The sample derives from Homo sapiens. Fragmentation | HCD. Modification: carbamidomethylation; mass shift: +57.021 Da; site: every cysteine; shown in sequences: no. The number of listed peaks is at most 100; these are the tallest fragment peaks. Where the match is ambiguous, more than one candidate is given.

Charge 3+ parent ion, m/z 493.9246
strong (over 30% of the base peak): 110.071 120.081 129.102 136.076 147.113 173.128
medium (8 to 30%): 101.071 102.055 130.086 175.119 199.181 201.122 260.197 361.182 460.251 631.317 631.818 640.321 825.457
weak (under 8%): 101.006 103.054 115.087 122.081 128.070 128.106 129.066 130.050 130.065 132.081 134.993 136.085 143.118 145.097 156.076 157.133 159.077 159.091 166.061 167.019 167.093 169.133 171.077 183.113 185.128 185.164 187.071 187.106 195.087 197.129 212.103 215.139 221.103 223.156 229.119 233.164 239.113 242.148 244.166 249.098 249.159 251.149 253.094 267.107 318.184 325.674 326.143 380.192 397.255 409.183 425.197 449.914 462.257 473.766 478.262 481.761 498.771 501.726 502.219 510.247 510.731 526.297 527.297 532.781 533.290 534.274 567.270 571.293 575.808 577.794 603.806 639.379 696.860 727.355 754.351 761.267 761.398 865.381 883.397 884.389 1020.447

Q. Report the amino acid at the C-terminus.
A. It is lysine (K).

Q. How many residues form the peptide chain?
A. It contains 12 residues.

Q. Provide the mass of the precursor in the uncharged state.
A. By the relation M = (m/z − 1.00728) × 3, M is 1478.752 Da.

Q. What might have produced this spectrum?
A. SLESTHWLEHIK, near certain

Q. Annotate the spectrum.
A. 102.055 [imm(E)], 110.071 [imm(H)], 129.102 [y1-H2O], 130.086 [y1-NH3], 147.113 [y1], 159.091 [imm(W)], 173.128 [a2], 183.113 [b2-H2O], 201.122 [b2], 221.103 [internal-TH-H2O], 223.156 [internal-HI-CO], 239.113 [internal-TH], 249.098 [internal-EH-H2O], 251.149 [internal-HI], 260.197 [y2], 267.107 [internal-EH], 326.143 [internal-STH], 380.192 [internal-LEH], 397.255 [y3], 481.761 [y7++], 526.297 [y4], 631.317 [y10-H2O++], 631.818 [y10-H2O++ isotope], 639.379 [y5], 640.321 [y10++], 696.860 [y11++], 825.457 [y6]

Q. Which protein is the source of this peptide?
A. Myotubularin (MTM1, Q13496), residues 340 to 351.

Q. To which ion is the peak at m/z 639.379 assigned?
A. m/z 639.379 is y5: the last 5 residues (LEHIK), charge 1+.

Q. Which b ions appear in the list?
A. b2.

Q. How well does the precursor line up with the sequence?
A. Error in ppm: +0.1 (calculated m/z 493.9245).